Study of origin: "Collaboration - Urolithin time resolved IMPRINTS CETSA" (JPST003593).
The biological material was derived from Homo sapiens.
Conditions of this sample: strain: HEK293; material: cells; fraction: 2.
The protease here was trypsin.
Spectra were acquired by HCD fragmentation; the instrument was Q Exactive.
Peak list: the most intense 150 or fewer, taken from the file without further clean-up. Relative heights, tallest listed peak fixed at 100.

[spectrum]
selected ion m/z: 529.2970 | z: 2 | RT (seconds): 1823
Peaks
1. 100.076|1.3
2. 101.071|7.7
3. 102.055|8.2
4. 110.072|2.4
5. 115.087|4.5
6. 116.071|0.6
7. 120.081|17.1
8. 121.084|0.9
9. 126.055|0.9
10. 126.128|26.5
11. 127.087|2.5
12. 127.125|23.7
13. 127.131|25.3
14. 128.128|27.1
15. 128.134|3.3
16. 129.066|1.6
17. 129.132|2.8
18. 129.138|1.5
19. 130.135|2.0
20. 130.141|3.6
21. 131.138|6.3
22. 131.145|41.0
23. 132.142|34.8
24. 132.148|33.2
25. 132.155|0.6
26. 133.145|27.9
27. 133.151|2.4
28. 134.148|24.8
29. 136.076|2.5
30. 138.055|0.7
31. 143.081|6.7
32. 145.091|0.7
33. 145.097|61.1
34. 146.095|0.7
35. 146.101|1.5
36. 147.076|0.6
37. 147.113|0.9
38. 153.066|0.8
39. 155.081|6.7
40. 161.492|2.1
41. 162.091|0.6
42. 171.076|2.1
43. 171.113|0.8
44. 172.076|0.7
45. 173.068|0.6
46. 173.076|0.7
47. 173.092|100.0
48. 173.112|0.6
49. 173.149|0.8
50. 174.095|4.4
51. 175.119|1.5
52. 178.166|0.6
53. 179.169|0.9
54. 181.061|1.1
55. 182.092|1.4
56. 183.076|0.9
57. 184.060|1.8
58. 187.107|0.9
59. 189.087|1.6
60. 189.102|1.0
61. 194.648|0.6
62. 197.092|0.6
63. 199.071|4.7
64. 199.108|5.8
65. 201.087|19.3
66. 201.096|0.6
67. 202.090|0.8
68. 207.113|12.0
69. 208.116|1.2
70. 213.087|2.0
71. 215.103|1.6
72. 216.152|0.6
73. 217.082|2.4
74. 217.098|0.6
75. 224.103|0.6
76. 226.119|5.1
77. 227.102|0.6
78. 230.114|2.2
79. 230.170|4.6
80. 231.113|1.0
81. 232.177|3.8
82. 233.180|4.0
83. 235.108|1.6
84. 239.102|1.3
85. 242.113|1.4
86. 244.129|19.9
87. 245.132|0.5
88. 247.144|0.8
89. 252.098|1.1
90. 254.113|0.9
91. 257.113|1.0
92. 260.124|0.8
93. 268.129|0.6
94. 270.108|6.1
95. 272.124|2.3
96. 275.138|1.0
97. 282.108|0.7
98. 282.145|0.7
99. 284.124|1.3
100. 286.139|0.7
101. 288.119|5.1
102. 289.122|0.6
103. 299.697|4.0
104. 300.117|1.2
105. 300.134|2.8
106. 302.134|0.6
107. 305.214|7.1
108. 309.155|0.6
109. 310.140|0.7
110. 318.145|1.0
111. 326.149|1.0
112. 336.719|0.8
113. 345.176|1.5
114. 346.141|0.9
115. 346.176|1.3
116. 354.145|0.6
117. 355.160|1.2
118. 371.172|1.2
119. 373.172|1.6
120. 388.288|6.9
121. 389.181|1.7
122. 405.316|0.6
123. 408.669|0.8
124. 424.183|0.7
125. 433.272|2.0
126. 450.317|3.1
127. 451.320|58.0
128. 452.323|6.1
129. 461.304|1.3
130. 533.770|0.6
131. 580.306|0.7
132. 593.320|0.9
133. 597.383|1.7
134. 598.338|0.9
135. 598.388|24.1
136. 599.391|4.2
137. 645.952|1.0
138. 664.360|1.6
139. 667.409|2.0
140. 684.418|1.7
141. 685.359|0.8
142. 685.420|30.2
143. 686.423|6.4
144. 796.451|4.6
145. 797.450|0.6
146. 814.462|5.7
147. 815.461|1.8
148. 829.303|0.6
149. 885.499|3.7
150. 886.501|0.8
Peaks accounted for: 451.320 y1 | 598.388 y2 | 685.420 y3 | 814.462 y4 | 885.499 y5 | 173.092 b2 | 244.129 b3 | 373.172 b4 | 667.409 y3-H2O | 796.451 y4-H2O | 155.081 b2-H2O | 226.119 b3-H2O | 355.160 b4-H2O | 145.097 a2 | 345.176 a4 | 115.087 int. AA-CO | 143.081 int. AA | 183.076 int. AE-H2O | 189.087 int. ES-CO | 199.071 int. ES-H2O | 201.087 int. AE | 207.113 int. SF-CO | 217.082 int. ES | 217.098 int. SF-H2O | 235.108 int. SF | 254.113 int. AAE-H2O | 270.108 int. AES-H2O | 272.124 int. AAE | 288.119 int. AES | 102.055 immonium E | 120.081 immonium F | 305.214 tag ion | 126.128 reporter | 127.125 reporter | 127.131 reporter | 128.128 reporter | 128.134 reporter | 129.132 reporter | 129.138 reporter | 130.135 reporter | 130.141 reporter | 131.138 reporter | 131.145 reporter | 132.142 reporter | 132.148 reporter | 133.145 reporter | 133.151 reporter | 134.148 reporter | 121.084 immonium F isotope | 146.101 a2 isotope | 174.095 b2 isotope | 202.090 int. AE isotope | 208.116 int. SF-CO isotope | 245.132 b3 isotope | 289.122 int. AES isotope | 452.323 y1 isotope | 599.391 y2 isotope | 686.423 y3 isotope | 797.450 y4-H2O isotope | 815.461 y4 isotope | 886.501 y5 isotope
Plausible peptides:
- TAAESFK(+304.21)	near certain
Theoretical neutral mass: 1056.5776 Da
Precursor mass error: +1.7 ppm
Bonds covered: 5 of 6
From protein: Protein disulfide-isomerase (P4HB, P07237)
Residues: 277-283